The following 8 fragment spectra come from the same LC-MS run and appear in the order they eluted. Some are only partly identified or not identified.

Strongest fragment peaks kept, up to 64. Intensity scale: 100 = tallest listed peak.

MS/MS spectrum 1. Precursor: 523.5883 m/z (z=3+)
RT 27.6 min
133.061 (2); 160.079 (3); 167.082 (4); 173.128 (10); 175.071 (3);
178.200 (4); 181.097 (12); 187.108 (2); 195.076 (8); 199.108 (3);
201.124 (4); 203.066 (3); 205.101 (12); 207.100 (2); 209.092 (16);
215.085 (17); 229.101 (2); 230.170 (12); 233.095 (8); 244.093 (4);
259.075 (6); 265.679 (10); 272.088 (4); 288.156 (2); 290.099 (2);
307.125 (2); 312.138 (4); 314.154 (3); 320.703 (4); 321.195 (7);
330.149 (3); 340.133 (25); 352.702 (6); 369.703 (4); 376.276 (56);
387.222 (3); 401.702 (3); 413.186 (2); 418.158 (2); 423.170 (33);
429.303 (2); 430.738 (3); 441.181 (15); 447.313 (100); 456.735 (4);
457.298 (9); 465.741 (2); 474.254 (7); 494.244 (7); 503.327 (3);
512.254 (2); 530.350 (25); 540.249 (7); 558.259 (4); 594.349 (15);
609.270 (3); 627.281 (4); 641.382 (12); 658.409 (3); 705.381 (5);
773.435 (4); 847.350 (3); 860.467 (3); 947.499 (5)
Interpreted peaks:
y1 376.276
y2 447.313
y3 594.349
b5 558.259
b8 847.350
y2-18 429.303
y3-64 530.350
y4-64 658.409
y4-17 705.381
y5-64 773.435
y6-64 860.467
y7-64 947.499
b2-18 209.092
b3-18 340.133
b4-18 441.181
b5-18 540.249
b6-18 627.281
a2 199.108
a3 330.149
internal TV-28 173.128
internal SS 175.071
internal VS 187.108
internal TV 201.124
internal SD 203.066
internal MT-28 205.101
internal MT-18 215.085
internal PM 229.101
internal MT 233.095
internal DQ 244.093
internal SSD-18 272.088
internal TVS 288.156
internal SSD 290.099
internal SSDQ 418.158
cleaved tag 230.170
Leading candidate: EPMTVSSDQM[Oxidation]AK[TMT6plex] (confidence 0.90)
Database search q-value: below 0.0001; Observed mass: 1567.743 Da

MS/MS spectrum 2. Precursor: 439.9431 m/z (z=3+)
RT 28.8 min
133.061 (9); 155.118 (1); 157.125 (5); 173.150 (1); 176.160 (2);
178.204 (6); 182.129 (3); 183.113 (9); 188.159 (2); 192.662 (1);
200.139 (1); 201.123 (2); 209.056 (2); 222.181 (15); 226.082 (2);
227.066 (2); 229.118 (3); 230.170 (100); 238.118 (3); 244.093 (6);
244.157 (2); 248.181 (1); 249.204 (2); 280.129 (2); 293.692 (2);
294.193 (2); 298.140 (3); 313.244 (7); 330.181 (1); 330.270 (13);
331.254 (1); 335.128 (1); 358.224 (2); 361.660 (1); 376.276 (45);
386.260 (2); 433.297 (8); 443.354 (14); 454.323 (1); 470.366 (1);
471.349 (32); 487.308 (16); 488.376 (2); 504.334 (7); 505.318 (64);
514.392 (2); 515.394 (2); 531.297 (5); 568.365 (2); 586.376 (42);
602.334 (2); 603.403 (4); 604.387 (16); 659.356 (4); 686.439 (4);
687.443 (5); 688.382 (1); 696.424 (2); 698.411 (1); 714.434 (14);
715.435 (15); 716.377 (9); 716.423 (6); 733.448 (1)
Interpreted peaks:
y1 376.276
y2 505.318
y3 604.387
b2 471.349
b3 586.376
b3(2+) 293.692
b4 714.434
y2-18 487.308
y2-18(2+) 244.157
b2-17 454.323
b3-18 568.365
b4-18 696.424
a1 330.270
a2 443.354
a4 686.439
internal LD-28 201.123
internal LD 229.118
internal DQ 244.093
cleaved tag 230.170
Leading candidate: K[TMT6plex]LDQVEK[TMT6plex] (confidence 0.65); else something else (confidence 0.35)
Observed mass: 1316.807 Da

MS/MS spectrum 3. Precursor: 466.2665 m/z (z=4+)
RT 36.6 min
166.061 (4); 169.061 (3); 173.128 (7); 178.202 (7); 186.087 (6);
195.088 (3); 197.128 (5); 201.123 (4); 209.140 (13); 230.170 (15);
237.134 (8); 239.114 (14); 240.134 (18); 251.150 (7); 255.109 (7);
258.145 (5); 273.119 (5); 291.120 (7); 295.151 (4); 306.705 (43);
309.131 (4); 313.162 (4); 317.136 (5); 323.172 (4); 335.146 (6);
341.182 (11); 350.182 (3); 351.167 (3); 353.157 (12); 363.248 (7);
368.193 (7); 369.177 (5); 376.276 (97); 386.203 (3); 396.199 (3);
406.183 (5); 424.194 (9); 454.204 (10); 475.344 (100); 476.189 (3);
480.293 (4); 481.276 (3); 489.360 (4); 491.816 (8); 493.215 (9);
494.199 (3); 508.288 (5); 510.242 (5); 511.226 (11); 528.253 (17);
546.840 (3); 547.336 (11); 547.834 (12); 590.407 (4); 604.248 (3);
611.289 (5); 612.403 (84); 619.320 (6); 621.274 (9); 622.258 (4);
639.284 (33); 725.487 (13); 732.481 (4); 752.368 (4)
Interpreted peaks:
y1 376.276
y2 475.344
y3 612.403
y3(2+) 306.705
b3 353.157
b4 454.204
b5 511.226
b6 639.284
b3-18 335.146
b5-18 493.215
b5-17 494.199
b6-18 621.274
b6-17 622.258
a6 611.289
internal SL-28 173.128
internal GQ 186.087
internal SL 201.123
internal VH-28 209.140
internal VH 237.134
internal TH 239.114
internal GSL-18 240.134
internal GSL 258.145
internal TGQV 386.203
internal HTGQ 424.194
cleaved tag 230.170
Leading candidate: NTHTGQVRGSLVHVK[TMT6plex] (confidence 0.85); else something else (confidence 0.15)
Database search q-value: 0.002; Observed mass: 1861.037 Da

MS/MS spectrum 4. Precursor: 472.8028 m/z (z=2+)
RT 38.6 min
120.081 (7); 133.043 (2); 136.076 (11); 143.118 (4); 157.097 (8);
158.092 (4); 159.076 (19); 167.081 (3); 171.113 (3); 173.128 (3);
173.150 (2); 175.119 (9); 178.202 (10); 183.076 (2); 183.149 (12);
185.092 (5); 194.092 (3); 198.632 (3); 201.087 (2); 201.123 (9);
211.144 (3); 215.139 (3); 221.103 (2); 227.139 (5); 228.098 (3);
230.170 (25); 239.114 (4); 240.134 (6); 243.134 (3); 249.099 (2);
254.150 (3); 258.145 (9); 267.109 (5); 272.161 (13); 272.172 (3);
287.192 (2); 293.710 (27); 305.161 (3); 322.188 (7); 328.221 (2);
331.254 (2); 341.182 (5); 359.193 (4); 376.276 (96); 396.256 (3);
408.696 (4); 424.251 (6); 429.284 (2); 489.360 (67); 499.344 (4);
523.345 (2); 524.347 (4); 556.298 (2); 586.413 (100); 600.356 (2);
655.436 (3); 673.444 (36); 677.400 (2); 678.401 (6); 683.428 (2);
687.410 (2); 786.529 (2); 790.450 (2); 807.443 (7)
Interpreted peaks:
y1 376.276
y2 489.360
y3 586.413
y4 673.444
y5 786.529
b2 159.076
b3 272.161
b4 359.193
y4-18 655.436
y4-18(2+) 328.221
b3-18 254.150
b4-18 341.182
internal GL-28 143.118
internal SP-28 157.097
internal SP-18 167.081
internal GL 171.113
internal LS-28 173.128
internal PL-28 183.149
internal SP 185.092
internal LS 201.123
internal PL 211.144
internal GLS-18 240.134
internal GLS 258.145
cleaved tag 230.170
Leading candidate: TGLSPLK[TMT6plex] (confidence 0.95)
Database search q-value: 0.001; Observed mass: 943.591 Da

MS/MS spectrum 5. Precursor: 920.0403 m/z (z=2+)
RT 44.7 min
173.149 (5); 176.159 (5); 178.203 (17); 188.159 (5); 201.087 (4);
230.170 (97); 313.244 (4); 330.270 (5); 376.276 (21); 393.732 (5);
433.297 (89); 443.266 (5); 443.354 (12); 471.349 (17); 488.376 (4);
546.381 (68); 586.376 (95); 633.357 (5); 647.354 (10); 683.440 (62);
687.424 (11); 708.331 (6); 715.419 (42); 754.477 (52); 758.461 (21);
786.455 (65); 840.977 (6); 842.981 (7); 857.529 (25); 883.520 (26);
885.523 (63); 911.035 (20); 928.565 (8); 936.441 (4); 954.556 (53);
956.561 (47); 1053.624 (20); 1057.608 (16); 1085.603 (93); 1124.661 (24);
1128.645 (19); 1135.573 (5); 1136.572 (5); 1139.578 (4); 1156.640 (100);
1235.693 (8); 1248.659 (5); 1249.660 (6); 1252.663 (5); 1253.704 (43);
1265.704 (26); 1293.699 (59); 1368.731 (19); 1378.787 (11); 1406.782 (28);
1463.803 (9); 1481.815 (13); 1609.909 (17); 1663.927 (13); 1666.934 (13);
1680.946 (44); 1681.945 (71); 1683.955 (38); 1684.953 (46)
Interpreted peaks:
y1 376.276
y2 433.297
y3 546.381
y4 683.440
y5 754.477
y6 883.520
y7 954.556
y8 1053.624
y9 1124.661
y10 1253.704
y11 1368.731
y12 1481.815
b2 471.349
b3 586.376
b4 715.419
b5 786.455
b6 885.523
b6(2+) 443.266
b7 956.561
b8 1085.603
b9 1156.640
b10 1293.699
b10(2+) 647.354
b11 1406.782
b12 1463.803
y10-18 1235.693
a1 330.270
a2 443.354
a4 687.424
a5 758.461
a6 857.529
a7 928.565
a8 1057.608
a9 1128.645
a10 1265.704
a11 1378.787
p-18(2+) 911.035
internal EA 201.087
cleaved tag 230.170
Leading candidate: K[TMT6plex]LDEAVAEAHLGK[TMT6plex] (confidence 0.85); else [TMT6plex]-KLDEAVAEAHLGK[TMT6plex] (confidence 0.15)
Positional isomers that this scan does not fully resolve.
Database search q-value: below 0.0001; Observed mass: 1838.066 Da

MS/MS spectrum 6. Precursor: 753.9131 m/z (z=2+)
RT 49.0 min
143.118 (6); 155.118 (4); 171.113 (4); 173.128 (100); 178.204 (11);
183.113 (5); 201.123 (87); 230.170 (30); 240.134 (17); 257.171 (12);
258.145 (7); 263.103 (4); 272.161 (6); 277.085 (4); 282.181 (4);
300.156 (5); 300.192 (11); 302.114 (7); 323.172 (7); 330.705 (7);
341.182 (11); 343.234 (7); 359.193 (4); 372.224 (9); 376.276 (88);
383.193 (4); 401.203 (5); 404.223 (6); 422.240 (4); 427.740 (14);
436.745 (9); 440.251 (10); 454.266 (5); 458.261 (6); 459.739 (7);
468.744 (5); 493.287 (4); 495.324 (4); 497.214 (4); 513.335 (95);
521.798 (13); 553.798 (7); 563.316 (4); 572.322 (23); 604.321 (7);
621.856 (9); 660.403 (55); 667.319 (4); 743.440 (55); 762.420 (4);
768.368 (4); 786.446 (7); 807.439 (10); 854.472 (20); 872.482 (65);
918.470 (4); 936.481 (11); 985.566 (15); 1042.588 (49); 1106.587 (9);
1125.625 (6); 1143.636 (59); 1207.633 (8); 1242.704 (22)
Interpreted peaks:
y1 376.276
y2 513.335
y3 660.403
y4 807.439
y5 936.481
y5(2+) 468.744
y7 1106.587
y7(2+) 553.798
y8 1207.633
y8(2+) 604.321
b2 201.123
b3 300.192
b5 458.261
y2-18 495.324
y4-64 743.440
y5-64 872.482
y5-18 918.470
y5-64(2+) 436.745
y5-18(2+) 459.739
y6-64 985.566
y7-64 1042.588
y7-64(2+) 521.798
y8-64 1143.636
y8-64(2+) 572.322
y9-64 1242.704
b2-18 183.113
b3-18 282.181
b5-18 440.251
a2 173.128
internal GI-28 143.118
internal GI 171.113
internal VTG-18 240.134
internal VTG 258.145
internal TGI 272.161
internal EM[Oxidation] 277.085
internal GIE 300.156
internal TGIE 401.203
cleaved tag 230.170
Leading candidate: TVVTGIEM[Oxidation]FHK[TMT6plex] (confidence 0.99)
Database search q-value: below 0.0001; Observed mass: 1505.812 Da

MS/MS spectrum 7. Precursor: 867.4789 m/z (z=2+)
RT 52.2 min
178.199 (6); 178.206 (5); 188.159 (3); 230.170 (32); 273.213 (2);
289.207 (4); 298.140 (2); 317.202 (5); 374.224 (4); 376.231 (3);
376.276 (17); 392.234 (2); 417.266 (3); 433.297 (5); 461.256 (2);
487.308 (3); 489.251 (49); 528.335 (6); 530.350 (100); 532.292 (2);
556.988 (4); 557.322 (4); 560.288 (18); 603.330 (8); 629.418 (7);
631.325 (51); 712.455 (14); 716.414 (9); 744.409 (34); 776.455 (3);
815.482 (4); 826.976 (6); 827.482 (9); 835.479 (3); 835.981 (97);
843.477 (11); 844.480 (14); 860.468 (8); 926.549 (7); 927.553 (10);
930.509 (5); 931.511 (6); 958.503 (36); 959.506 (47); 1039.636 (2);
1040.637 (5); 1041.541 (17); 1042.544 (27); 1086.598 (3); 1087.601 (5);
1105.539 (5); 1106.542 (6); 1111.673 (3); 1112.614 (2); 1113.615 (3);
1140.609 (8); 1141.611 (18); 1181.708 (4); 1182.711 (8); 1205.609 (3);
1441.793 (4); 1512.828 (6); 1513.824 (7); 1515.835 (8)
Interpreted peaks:
y1 376.276
y2 433.297
y3 530.350
y4 629.418
y5 776.455
b1 317.202
b2 374.224
b3 489.251
b4 560.288
b5 631.325
b6 744.409
b7 843.477
b8 958.503
b9 1105.539
y5-64 712.455
y6-64 827.482
y7-64 926.549
y8-64 1039.636
y8-17 1086.598
y10-64 1181.708
b9-64 1041.541
b10-64 1140.609
a1 289.207
a3 461.256
a4 532.292
a5 603.330
a6 716.414
a7 815.482
a8 930.509
p-64(2+) 835.479
cleaved tag 230.170
b9 isotope 1106.542
Leading candidate: [TMT6plex]-SGDAAIVDM[Oxidation]VPGK[TMT6plex] (confidence 0.99)
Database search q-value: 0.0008; Observed mass: 1732.943 Da

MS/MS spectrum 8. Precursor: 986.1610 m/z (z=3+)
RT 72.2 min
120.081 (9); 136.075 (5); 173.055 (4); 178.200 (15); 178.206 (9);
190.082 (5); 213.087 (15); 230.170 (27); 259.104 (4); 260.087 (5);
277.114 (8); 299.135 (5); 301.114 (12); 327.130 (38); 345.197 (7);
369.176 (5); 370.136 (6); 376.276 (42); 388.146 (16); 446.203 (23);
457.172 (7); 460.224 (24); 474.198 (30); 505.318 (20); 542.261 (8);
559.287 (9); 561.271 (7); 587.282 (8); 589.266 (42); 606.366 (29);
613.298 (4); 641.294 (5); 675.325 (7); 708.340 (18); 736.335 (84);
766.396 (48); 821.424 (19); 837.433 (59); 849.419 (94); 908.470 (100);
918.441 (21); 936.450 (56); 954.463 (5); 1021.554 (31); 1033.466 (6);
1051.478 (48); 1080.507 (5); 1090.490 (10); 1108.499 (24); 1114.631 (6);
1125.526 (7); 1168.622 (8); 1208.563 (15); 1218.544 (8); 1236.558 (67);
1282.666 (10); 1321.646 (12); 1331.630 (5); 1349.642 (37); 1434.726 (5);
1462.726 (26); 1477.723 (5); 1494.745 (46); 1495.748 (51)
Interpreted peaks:
y1 376.276
y2 505.318
y3 606.366
y4 766.396
y5 837.433
y6 908.470
y7 1021.554
y8 1168.622
y9 1282.666
y11 1494.745
b1 345.197
b2 460.224
b3 589.266
b4 736.335
b5 849.419
b6 936.450
b7 1051.478
b8 1108.499
b9 1236.558
b10 1349.642
b11 1462.726
y11-17 1477.723
b6-18 918.441
b7-18 1033.466
b8-18 1090.490
b9-18 1218.544
b10-18 1331.630
a3 561.271
a4 708.340
a5 821.424
a8 1080.507
a9 1208.563
a10 1321.646
a11 1434.726
internal N[Deamidated]G 173.055
internal PD 213.087
internal SN[Deamidated]G 260.087
internal N[Deamidated]GQ 301.114
internal PDN 327.130
internal SN[Deamidated]GQ 388.146
internal PDNF 474.198
internal PDNFI 587.282
immonium F 120.081
cleaved tag 230.170
y11 isotope 1495.748
Leading candidate: [TMT6plex]-DDEFLSN[Deamidated]GQLLPDNFIAAC[Carbamidomethyl]TEK[TMT6plex] (confidence 0.99)
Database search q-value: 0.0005; Observed mass: 2955.461 Da

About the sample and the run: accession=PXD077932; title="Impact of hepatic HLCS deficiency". The sample was sourced from Mus musculus. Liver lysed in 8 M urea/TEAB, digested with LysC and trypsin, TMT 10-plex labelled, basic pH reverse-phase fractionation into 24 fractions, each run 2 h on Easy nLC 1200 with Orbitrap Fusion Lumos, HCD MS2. Conditions of this sample: run type: fraction series; material: liver; genotype: Hlcs floxed; time: 24 h fasted; tmt mix: eGFP-injected control and iCre-injected Hlcs liver knockout; fraction: 14. Proteolytic enzyme: trypsin. Run on Orbitrap Fusion Lumos, fragmented with HCD.